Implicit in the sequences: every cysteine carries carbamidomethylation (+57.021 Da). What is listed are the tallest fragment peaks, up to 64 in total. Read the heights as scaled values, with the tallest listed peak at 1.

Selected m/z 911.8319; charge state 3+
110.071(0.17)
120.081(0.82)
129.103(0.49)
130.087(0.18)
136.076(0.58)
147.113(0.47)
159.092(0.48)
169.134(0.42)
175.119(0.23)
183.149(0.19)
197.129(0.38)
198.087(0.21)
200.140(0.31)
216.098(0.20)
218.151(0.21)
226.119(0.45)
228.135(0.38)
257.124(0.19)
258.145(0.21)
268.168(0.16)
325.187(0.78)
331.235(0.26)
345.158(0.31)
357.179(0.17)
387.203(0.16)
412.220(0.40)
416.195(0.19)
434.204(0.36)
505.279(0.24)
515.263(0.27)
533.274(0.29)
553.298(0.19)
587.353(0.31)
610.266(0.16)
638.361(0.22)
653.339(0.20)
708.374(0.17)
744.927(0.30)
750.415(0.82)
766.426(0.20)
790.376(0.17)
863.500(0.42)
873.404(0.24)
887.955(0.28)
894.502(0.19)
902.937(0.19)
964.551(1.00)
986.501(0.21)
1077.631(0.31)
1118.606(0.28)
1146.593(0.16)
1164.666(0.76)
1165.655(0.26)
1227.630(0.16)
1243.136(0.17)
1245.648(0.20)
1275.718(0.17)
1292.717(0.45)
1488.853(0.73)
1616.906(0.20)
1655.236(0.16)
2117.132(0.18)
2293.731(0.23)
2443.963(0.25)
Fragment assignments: 147.113: y1+, 218.151: y2+, 331.235: y3+, 587.353: y5+, 750.415: y6+, 863.500: y7+, 964.551: y8+, 1077.631: y9+, 1164.666: y10+, 1292.717: y11+, 1488.853: y13+, 744.927: y13++, 1616.906: y15+, 216.098: b3+, 434.204: b5+, 533.274: b6+, 790.376: b9+, 1245.648: b14+, 129.103: y1-H2O+, 130.087: y1-NH3+, 200.140: y2-H2O+, 198.087: b3-H2O+, 345.158: b4-H2O+, 416.195: b5-H2O+, 515.263: b6-H2O+, 986.501: b11-H2O+, 1227.630: b14-H2O+, 505.279: a6+, 169.134: internal PV-CO, 197.129: internal PV, 226.119: internal GAP, 228.135: internal VQ, 257.124: internal QQ, 268.168: internal APV, 325.187: internal PVQ, 357.179: internal AVAD, 412.220: internal PVQS, 120.081: imm(F), 136.076: imm(Y)
Rank 1: GASFAVADATLLGAPVQSLTLYQQIAK
Match confidence: near certain
Calculated monoisotopic mass: 2732.4749 Da
Error: -0.4 ppm
Explained intensity: 73%
Bonds covered: 16 of 26
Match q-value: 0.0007
Species: Brassica napus
Precursor neutral mass: 2732.474 Da

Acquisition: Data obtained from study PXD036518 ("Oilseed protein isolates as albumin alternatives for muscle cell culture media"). Conditions of this sample: organism: Brassica napus; material: rapeseed protein isolate; extract: alkaline extraction, acid precipitation, soluble at pH 7.2, ultrafiltration 3 kDa. The proteins had been digested by trypsin. Spectra were acquired by HCD fragmentation; the instrument was Orbitrap Exploris 480.